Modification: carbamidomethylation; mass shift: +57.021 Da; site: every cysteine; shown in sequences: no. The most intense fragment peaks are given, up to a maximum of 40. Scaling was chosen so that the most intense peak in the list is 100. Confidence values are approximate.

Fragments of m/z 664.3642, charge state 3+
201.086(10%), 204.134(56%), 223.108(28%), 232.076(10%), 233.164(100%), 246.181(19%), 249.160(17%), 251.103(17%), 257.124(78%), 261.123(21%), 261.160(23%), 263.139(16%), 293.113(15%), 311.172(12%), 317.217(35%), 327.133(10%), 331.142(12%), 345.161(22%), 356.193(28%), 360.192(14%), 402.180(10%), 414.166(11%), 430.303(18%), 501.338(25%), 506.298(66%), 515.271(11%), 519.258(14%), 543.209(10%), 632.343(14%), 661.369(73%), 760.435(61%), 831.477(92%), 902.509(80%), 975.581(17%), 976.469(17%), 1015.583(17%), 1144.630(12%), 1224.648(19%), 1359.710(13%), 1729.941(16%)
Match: GAQVYLGSAELAAVCALLGK
Match confidence: 90%
Molecular formula: C88H147N23O27S
Calculated mass: 1990.0557 Da
Mass error: +7.5 ppm
Explained intensity: 61%
Source protein: Aconitate hydratase B (acnB, A0ABT6EV54)
Location: 796-815
Peak identities:
int(AE): 201.086
y2: 204.134
int(CA): 232.076
b3: 257.124
int(VY): 263.139
y3: 317.217
int(AVC): 331.142
b4: 356.193
int(AAVC): 402.180
y4: 430.303
y5: 501.338
b5: 519.258
b6: 632.343
y6: 661.369
y7: 760.435
y8: 831.477
y9: 902.509
b10: 976.469
y10: 1015.583
y11: 1144.630
y14: 1359.710

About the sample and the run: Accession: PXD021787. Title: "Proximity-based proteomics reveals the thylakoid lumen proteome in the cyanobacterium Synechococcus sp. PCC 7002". The study covers Synechococcus sp. and Picosynechococcus sp. PCC 7002. Experimental condition: strain: PCC 7002; material: cells; medium: A+ medium, 37 °C, continuous light; treatment: biotin-phenol 2.5 mM 30 min then H2O2 10 mM 1 min (APEX2 labelling); extract: streptavidin enrichment of biotinylated proteins, on-bead trypsin digest. The proteins were cleaved with trypsin. Source instrument: Q Exactive HF-X. These are deconvoluted peaks, so an ion of higher charge, the precursor included, can appear at its 1+ m/z.